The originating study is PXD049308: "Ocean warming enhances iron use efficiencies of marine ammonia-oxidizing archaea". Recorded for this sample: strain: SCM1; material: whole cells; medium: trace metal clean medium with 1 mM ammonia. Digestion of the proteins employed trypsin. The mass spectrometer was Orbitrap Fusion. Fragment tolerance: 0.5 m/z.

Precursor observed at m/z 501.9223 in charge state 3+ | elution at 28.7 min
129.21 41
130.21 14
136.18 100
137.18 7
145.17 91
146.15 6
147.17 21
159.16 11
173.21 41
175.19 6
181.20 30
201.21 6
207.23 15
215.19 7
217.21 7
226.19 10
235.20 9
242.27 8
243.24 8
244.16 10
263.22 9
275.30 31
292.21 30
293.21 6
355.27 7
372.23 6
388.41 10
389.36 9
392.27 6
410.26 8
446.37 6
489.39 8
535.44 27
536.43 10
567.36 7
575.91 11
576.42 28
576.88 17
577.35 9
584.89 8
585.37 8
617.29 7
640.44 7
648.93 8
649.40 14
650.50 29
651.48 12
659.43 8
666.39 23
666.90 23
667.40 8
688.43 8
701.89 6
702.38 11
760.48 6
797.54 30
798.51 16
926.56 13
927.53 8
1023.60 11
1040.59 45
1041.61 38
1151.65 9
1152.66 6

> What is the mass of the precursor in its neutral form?
A neutral mass of 1502.745 Da follows from (m/z − 1.00728) × 3.

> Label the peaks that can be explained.
147.17 y1 +K
275.30 y2 +K
388.41 y3 +L
535.44 y4 +F
650.50 y5 +D
797.54 y6 +F
926.56 y7 +E
1040.59 y8 +N
584.89 y9^2+ +Q
666.39 y10^2+ +Y
701.89 y11^2+ +A
173.21 b2 +TA
129.21 y1-18
1023.60 y8-17
1151.65 y9-17
575.91 y9-18^2+
446.37 b4-18
145.17 a2
136.18 imm(Y)
536.43 y4 13C
651.48 y5 13C
798.51 y6 13C
927.53 y7 13C
1041.61 y8 13C
1152.66 y9-17 13C

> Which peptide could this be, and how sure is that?
TAYQNEFDFLKK (firm, 99%)

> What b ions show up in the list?
b2.